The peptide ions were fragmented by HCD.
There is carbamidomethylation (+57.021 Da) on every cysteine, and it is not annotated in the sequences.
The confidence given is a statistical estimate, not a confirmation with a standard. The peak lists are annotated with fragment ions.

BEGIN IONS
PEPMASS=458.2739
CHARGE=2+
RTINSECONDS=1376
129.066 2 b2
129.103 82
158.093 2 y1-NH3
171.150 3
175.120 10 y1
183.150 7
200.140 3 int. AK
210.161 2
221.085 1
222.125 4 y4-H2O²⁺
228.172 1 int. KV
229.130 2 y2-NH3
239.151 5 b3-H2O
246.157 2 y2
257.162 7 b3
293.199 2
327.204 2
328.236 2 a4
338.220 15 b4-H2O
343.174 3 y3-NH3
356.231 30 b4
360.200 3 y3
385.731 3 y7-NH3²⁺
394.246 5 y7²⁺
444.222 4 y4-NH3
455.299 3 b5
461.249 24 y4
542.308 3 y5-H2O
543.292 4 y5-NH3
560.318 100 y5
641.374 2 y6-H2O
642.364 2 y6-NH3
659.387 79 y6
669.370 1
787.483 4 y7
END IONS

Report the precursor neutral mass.
In daltons, 914.533, from (m/z − 1.00728) × 2.

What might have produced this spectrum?
GAKVVTNAR [0.99]